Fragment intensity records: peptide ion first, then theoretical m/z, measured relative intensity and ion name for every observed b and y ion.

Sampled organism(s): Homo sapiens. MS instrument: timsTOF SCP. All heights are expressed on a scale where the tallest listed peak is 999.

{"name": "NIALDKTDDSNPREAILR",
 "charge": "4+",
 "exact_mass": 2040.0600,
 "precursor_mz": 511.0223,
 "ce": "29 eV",
 "ions": [[299.171,478,"b3"],[427.764,511,"y7(2+)"],[472.324,403,"y4"],[528.301,483,"y9(2+)"],[585.815,999,"y10(2+)"],[601.367,239,"y5"],[643.328,520,"y11(2+)"],[693.852,436,"y12(2+)"],[757.900,924,"y13(2+)"],[785.379,235,"b14(2+)"],[815.413,220,"y14(2+)"],[820.897,295,"b15(2+)"],[907.474,554,"y16(2+)"]]}

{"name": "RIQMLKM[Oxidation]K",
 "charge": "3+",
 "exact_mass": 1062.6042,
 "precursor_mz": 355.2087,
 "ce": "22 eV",
 "ions": [[270.192,764,"b2"],[294.148,813,"y2"],[398.251,999,"b3"],[422.243,470,"y3"],[459.257,60,"b7(2+)"],[529.292,60,"b4"],[642.376,367,"b5"],[666.368,397,"y5"]]}

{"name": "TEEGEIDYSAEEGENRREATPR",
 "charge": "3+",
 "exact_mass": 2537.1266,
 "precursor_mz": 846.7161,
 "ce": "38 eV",
 "ions": [[231.098,999,"b2"],[360.140,749,"b3"],[593.308,357,"y10(2+)"],[657.829,785,"y11(2+)"],[659.288,64,"b6"],[774.315,714,"b7"],[801.385,778,"y14(2+)"],[882.917,464,"y15(2+)"],[940.430,571,"y16(2+)"],[983.425,842,"b17(2+)"],[996.972,507,"y17(2+)"],[1154.525,442,"y20(2+)"],[1601.763,64,"y14"]]}

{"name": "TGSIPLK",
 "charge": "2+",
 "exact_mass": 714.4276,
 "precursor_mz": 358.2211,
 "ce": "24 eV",
 "ions": [[260.197,741,"y2"],[357.250,999,"y3"],[359.193,858,"b4"],[470.334,624,"y4"],[557.366,641,"y5"],[614.387,749,"y6"]]}

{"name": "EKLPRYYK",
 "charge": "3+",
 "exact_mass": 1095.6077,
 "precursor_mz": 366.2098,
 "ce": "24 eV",
 "ions": [[310.176,630,"y2"],[363.700,891,"y5(2+)"],[371.229,999,"b3"],[420.242,914,"y6(2+)"],[473.239,443,"y3"],[629.341,375,"y4"],[726.393,488,"y5"],[839.477,647,"y6"]]}

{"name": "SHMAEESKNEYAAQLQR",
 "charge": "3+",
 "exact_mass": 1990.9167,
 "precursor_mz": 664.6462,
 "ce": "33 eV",
 "ions": [[225.098,496,"b2"],[303.178,748,"y2"],[356.139,564,"b3"],[416.262,537,"y3"],[427.176,904,"b4"],[450.698,686,"b8(2+)"],[544.320,380,"y4"],[556.218,530,"b5"],[572.240,999,"b10(2+)"],[610.823,686,"y10(2+)"],[615.357,666,"y5"],[653.772,272,"b11(2+)"],[654.339,652,"y11(2+)"],[686.394,380,"y6"],[772.293,408,"b7"],[783.381,380,"y13(2+)"],[818.900,326,"y14(2+)"],[849.458,367,"y7"],[884.420,856,"y15(2+)"],[900.388,557,"b8"],[909.410,598,"b16(2+)"],[978.500,435,"y8"],[1306.537,61,"b11"]]}

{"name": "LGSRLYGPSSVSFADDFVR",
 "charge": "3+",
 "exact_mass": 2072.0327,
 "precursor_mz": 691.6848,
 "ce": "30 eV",
 "ions": [[421.256,475,"y3"],[422.737,302,"b8(2+)"],[435.211,573,"y7(2+)"],[466.253,466,"b9(2+)"],[478.727,329,"y8(2+)"],[509.769,577,"b10(2+)"],[527.330,360,"b5"],[528.261,573,"y9(2+)"],[536.283,475,"y4"],[559.304,568,"b11(2+)"],[571.777,377,"y10(2+)"],[602.820,462,"b12(2+)"],[651.310,591,"y5"],[676.354,644,"b13(2+)"],[690.393,546,"b6"],[692.331,462,"y13(2+)"],[711.872,706,"b14(2+)"],[722.347,466,"y6"],[747.415,275,"b7"],[773.862,369,"y14(2+)"],[826.899,89,"b16(2+)"],[830.404,213,"y15(2+)"],[869.415,417,"y7"],[931.500,311,"b9"],[956.447,999,"y8"],[980.482,342,"y18(2+)"],[1018.532,262,"b10"],[1055.516,49,"y9"],[1117.600,151,"b11"],[1142.548,302,"y10"],[1204.632,231,"b12"],[1229.580,182,"y11"]]}